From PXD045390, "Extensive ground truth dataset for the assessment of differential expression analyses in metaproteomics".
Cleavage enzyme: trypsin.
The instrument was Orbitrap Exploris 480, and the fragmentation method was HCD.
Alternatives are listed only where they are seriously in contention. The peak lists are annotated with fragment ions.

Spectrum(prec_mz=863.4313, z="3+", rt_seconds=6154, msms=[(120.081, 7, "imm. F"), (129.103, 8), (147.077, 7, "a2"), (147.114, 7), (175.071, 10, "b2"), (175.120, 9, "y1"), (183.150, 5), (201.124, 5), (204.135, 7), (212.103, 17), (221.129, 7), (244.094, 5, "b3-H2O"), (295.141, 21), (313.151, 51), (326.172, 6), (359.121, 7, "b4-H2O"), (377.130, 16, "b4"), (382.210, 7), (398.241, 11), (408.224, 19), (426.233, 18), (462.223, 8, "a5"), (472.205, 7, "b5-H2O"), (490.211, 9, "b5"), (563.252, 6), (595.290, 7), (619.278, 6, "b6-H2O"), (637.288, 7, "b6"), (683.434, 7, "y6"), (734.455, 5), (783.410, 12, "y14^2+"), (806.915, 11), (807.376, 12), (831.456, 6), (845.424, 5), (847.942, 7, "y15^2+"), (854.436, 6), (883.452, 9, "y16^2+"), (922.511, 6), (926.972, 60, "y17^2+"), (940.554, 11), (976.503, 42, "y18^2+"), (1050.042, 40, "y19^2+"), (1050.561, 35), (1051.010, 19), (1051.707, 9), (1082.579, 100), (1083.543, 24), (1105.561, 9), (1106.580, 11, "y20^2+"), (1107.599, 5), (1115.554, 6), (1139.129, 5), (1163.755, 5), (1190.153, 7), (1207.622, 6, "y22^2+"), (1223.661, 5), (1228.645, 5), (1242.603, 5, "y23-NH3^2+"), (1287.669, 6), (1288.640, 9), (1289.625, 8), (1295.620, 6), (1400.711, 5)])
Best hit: SSSDLFVSAEGAEWVNPEPGVVRR
ID confidence: 0.90
Mods: none
Theoretical neutral mass: 2587.2667 Da
Bonds covered: 10 of 23